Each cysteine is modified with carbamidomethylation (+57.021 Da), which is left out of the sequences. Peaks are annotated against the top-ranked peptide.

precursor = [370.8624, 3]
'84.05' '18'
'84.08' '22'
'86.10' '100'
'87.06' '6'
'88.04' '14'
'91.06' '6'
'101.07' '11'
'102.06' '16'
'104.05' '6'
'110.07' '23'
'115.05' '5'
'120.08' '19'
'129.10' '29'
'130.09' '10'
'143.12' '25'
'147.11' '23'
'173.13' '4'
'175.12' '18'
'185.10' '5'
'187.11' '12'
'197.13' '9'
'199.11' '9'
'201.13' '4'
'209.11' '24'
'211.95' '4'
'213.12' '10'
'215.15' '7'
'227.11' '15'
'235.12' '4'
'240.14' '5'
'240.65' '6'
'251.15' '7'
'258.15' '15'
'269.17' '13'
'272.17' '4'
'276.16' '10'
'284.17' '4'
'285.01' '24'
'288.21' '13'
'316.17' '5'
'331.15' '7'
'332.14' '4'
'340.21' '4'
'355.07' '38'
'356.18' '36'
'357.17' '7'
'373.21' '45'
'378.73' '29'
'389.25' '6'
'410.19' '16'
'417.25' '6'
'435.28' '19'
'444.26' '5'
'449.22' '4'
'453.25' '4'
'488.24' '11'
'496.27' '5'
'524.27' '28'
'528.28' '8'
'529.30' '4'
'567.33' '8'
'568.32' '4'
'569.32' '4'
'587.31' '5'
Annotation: 373.21 = y3, 356.18 = b3, 129.10 = y1-H2O, 524.27 = b5, 209.11 = b2, 110.07 = immonium H, 147.11 = y1, 84.08 = immonium K-NH3, 120.08 = immonium F, 84.05 = immonium E-H2O, 102.06 = immonium E, 258.15 = y2-H2O, 88.04 = immonium D, 187.11 = y3++, 488.24 = y4, 130.09 = y1-NH3, 276.16 = y2, 316.17 = int. FPA, 587.31 = y5, 496.27 = a5
Call: AHFPAVDPEK (0.99)
Explained intensity: 42% | Bond coverage: 7 of 9 | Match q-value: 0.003 | Protein match: Protein O-glucosyltransferase 2 (POGLUT2, Q6UW63) | Residues: 165-174 | Organism: Homo sapiens | Precursor neutral mass: 1109.565 Da | Residues the ladder does not order: A1-H2, P4-A5

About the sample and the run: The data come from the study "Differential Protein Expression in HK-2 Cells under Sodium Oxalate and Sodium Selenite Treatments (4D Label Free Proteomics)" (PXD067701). The sample was prepared from Homo sapiens. Experimental condition: strain: HK-2; material: cells. Digestion of the proteins employed trypsin. Instrument = Q Exactive; fragmentation = HCD.